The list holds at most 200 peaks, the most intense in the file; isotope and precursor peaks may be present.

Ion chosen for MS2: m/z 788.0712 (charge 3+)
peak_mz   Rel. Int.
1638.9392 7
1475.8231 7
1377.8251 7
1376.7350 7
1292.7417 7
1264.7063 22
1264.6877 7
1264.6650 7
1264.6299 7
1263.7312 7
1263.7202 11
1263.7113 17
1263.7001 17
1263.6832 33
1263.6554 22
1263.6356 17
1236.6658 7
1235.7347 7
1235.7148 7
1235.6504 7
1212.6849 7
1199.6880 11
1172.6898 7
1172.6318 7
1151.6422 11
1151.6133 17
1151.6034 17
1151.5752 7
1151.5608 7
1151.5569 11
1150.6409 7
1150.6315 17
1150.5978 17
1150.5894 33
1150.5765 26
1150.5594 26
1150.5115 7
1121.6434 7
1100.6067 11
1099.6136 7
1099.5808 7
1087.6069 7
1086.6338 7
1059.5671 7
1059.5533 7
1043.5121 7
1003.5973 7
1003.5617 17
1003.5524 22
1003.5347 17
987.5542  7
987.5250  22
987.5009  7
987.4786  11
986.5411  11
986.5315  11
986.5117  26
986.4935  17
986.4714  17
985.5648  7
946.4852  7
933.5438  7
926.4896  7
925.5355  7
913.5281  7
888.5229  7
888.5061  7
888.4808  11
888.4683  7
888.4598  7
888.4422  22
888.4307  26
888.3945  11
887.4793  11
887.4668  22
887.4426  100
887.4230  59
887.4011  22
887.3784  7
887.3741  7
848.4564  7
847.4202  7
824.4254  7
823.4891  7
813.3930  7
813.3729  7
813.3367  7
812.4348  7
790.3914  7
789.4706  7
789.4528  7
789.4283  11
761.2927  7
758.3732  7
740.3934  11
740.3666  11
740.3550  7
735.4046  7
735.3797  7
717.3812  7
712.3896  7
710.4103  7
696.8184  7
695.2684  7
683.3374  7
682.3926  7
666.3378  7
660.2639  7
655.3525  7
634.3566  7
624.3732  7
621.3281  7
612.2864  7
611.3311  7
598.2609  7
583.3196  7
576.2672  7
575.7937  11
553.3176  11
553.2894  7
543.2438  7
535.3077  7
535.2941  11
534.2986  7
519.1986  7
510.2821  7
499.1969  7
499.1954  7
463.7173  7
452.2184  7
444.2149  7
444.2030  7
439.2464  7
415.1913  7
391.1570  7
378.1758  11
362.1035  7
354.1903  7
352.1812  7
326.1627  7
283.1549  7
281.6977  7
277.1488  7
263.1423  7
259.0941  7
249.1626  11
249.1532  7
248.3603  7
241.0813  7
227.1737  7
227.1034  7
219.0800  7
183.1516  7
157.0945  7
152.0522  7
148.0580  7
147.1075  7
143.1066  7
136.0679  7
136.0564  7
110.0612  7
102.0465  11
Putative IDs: {"[Gln->pyro-Glu]-QLINTVHVDM[Oxidation]LIVPLRDEEE": "strong, 90%"}
PTMs: cyclisation to pyroglutamate on the N-terminus and oxidation on M10
Formula: C103H168N26O35S
Calculated mass: 2361.1886 Da
Error: +1.3 ppm
Explained intensity: 11%
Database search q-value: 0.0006
Precursor neutral mass: 2361.192 Da
Order taken from the database: Q1-T5, V6-V8, P14-E19
What each peak is:
* 148.0580 = y1 +E
* 887.4011 = y7
* 444.2030 = y7++
* 986.4714 = y8 +V
* 553.2894 = b5
* 888.4808 = b8 +VHV
* 1003.5347 = b9 +D
* 1150.5594 = b10 +M[Oxidation]
* 1263.6356 = b11 +L
* 1376.7350 = b12 +I
* 259.0941 = y2-H2O
* 535.2941 = b5-H2O
* 634.3566 = b6-H2O
* 986.4935 = b9-NH3

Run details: The peptides result from digestion with trypsin. Measurements were performed with TripleTOF 5600 as the instrument.